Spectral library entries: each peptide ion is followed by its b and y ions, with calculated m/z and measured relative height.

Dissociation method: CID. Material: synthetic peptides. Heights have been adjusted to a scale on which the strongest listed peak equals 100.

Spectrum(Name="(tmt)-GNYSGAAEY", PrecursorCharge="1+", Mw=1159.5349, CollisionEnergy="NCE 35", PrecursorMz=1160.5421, peakList=[(401.235, 6, "b2"), (564.298, 15, "b3"), (651.330, 18, "b4"), (708.351, 22, "b5"), (779.389, 53, "b6"), (850.426, 52, "b7"), (979.468, 100, "b8")])

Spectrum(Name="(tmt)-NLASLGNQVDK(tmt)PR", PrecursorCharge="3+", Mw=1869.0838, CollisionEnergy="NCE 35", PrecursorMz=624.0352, peakList=[(175.119, 2, "y1"), (272.172, 11, "y2"), (315.218, 100, "y3²⁺"), (344.213, 11, "b1"), (372.732, 4, "y4²⁺"), (422.266, 3, "y5²⁺"), (457.297, 11, "b2"), (486.295, 4, "y6²⁺"), (528.334, 17, "b3"), (571.828, 9, "y8²⁺"), (615.366, 11, "b4"), (628.370, 2, "y9²⁺"), (629.430, 16, "y3"), (671.886, 8, "y10²⁺"), (707.404, 14, "y11²⁺"), (728.450, 12, "b5"), (744.457, 11, "y4"), (785.472, 14, "b6"), (799.967, 24, "b11²⁺"), (843.525, 7, "y5"), (848.493, 6, "b12²⁺"), (899.515, 6, "b7"), (971.584, 2, "y6"), (1027.573, 4, "b8"), (1085.626, 3, "y7"), (1126.642, 3, "b9"), (1142.648, 4, "y8"), (1241.669, 40, "b10"), (1255.732, 1, "y9"), (1342.764, 1, "y10")])

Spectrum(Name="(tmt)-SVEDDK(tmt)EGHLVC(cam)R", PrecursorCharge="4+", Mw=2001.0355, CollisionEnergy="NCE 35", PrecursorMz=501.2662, peakList=[(175.119, 5, "y1"), (247.799, 9, "y6³⁺"), (274.155, 2, "y4²⁺"), (317.202, 2, "b1"), (335.150, 9, "y2"), (342.684, 22, "y5²⁺"), (371.195, 30, "y6²⁺"), (409.899, 59, "y8³⁺"), (416.271, 14, "b2"), (434.218, 54, "y3"), (448.241, 61, "y9³⁺"), (486.584, 100, "y10³⁺"), (523.616, 12, "b10³⁺"), (529.598, 3, "y11³⁺"), (545.313, 11, "b3"), (547.302, 69, "y4"), (556.638, 7, "b11³⁺"), (562.621, 3, "y12³⁺"), (566.816, 25, "b6²⁺"), (609.982, 6, "b12³⁺"), (614.345, 4, "y8²⁺"), (631.337, 54, "b7²⁺"), (659.848, 61, "b8²⁺"), (660.340, 76, "b4"), (671.859, 2, "y9²⁺"), (684.361, 7, "y5"), (728.378, 19, "b9²⁺"), (729.372, 5, "y10²⁺"), (741.382, 6, "y6"), (775.367, 25, "b5"), (784.920, 2, "b10²⁺"), (870.425, 1, "y7")])

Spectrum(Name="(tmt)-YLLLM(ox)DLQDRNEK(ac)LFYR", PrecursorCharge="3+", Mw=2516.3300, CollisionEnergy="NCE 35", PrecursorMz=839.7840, peakList=[(338.182, 1, "y2"), (393.234, 5, "b1"), (485.251, 3, "y3"), (506.318, 6, "b2"), (584.317, 25, "y8²⁺"), (598.335, 4, "y4"), (619.402, 8, "b3"), (641.831, 1, "y9²⁺"), (705.860, 4, "y10²⁺"), (732.486, 8, "b4"), (753.913, 6, "b10²⁺"), (762.402, 100, "y11²⁺"), (768.440, 10, "y5"), (875.456, 8, "b12²⁺"), (879.521, 6, "b5"), (893.433, 5, "y13²⁺"), (897.483, 3, "y6"), (949.975, 3, "y14²⁺"), (960.509, 8, "b13²⁺"), (994.548, 22, "b6"), (1006.517, 3, "y15²⁺"), (1011.526, 3, "y7"), (1017.051, 4, "b14²⁺"), (1063.059, 5, "y16²⁺"), (1090.585, 8, "b15²⁺"), (1107.632, 5, "b7"), (1167.627, 1, "y8"), (1172.116, 7, "b16²⁺"), (1350.718, 5, "b9"), (1506.819, 1, "b10"), (1523.797, 3, "y11")])

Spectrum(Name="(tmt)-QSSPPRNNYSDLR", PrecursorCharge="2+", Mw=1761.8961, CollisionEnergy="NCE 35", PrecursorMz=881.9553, peakList=[(288.203, 43, "y2"), (358.229, 4, "b1"), (445.261, 4, "b2"), (532.293, 8, "b3"), (616.313, 2, "y10²⁺"), (653.325, 1, "y5"), (659.829, 2, "y11²⁺"), (680.844, 1, "b10²⁺"), (703.345, 2, "y12²⁺"), (738.357, 26, "b11²⁺"), (767.368, 2, "y6"), (794.899, 11, "b12²⁺"), (996.542, 2, "b7"), (1110.585, 2, "b8"), (1231.618, 3, "y10"), (1318.650, 1, "y11"), (1360.681, 1, "b10"), (1475.708, 100, "b11"), (1588.792, 5, "b12")])

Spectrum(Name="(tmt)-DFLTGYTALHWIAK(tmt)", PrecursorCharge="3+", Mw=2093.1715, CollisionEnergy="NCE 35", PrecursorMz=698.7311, peakList=[(373.742, 3, "y4²⁺"), (376.276, 18, "y1"), (442.271, 25, "y5²⁺"), (447.313, 67, "y2"), (492.266, 2, "b2"), (498.813, 2, "y6²⁺"), (534.332, 1, "y7²⁺"), (560.397, 91, "y3"), (605.350, 5, "b3"), (666.387, 4, "y9²⁺"), (674.859, 100, "b10²⁺"), (706.397, 5, "b4"), (745.422, 11, "y11²⁺"), (746.476, 90, "y4"), (763.419, 7, "b5"), (767.898, 81, "b11²⁺"), (801.964, 2, "y12²⁺"), (824.440, 49, "b12²⁺"), (859.959, 16, "b13²⁺"), (875.498, 4, "y13²⁺"), (883.535, 26, "y5"), (926.482, 5, "b6"), (996.619, 3, "y6"), (1027.530, 4, "b7"), (1098.567, 16, "b8"), (1211.651, 44, "b9"), (1348.710, 1, "b10")])

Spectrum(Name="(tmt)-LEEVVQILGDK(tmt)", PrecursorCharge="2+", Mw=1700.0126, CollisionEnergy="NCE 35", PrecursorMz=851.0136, peakList=[(343.254, 15, "b1"), (376.276, 94, "y1"), (472.297, 32, "b2"), (491.303, 11, "y2"), (548.324, 66, "y3"), (601.339, 84, "b3"), (661.408, 77, "y4"), (700.408, 79, "b4"), (774.492, 46, "y5"), (799.476, 78, "b5"), (902.551, 38, "y6"), (927.535, 100, "b6"), (1001.619, 69, "y7"), (1040.619, 84, "b7"), (1100.688, 40, "y8"), (1153.703, 65, "b8"), (1210.724, 13, "b9"), (1229.730, 30, "y9"), (1325.751, 90, "b10"), (1358.773, 27, "y10")])